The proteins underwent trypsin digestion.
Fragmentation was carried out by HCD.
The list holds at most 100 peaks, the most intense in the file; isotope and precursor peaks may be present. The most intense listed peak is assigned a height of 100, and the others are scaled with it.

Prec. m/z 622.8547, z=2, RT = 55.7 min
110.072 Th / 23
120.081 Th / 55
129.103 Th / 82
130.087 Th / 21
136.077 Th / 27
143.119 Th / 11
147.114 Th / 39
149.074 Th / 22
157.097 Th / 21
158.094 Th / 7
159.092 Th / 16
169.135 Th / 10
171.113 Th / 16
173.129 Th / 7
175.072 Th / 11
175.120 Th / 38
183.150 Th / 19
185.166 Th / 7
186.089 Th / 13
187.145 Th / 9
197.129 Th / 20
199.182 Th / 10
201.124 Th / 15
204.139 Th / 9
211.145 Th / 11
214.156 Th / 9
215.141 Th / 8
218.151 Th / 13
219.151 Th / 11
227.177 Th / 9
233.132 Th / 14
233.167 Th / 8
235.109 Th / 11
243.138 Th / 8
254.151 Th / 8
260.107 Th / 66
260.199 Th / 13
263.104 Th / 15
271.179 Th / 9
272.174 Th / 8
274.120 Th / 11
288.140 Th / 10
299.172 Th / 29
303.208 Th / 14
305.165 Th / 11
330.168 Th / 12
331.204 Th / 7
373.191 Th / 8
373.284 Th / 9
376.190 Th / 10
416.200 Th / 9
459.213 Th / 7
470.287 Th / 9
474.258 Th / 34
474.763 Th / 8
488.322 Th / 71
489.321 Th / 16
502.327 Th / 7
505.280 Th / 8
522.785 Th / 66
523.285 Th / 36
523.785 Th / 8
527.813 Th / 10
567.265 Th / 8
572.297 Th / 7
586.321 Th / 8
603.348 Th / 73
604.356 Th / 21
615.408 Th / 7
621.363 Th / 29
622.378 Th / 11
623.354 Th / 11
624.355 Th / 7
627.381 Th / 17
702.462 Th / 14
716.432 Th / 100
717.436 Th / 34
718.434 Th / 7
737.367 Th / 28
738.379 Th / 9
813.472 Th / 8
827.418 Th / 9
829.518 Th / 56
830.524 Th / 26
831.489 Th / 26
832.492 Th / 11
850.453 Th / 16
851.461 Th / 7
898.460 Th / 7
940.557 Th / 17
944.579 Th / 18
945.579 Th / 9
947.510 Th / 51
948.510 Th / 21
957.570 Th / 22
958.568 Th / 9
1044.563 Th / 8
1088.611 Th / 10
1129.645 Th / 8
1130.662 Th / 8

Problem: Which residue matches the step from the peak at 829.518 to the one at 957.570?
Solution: Gap of 128.052 observed, consistent with residue mass 128.059 for glutamine (Q).

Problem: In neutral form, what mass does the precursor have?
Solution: Neutral mass = 2 × (m/z − 1.00728) = 1243.695 Da.

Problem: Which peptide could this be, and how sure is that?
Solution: GVMQILN[+0.9840]TVIR (confidence 98%)

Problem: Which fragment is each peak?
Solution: a2 129.103 | b2 157.097 | y1-NH3 158.094 | y1 175.120 | y2-NH3 271.179 | b3 288.140 | LN[+0.9840]T internal 330.168 | MQI internal 373.191 | b4 416.200 | y8-H2O 2+ 470.287 | y4 488.322 | y4 isotope 489.321 | y5-NH3 586.321 | y5 603.348 | y5 isotope 604.356 | y6 716.432 | y6 isotope 717.436 | y6 2nd isotope 718.434 | y7 829.518 | y7 isotope 830.524 | y8-NH3 940.557 | y8 957.570 | y8 isotope 958.568 | y9 1088.611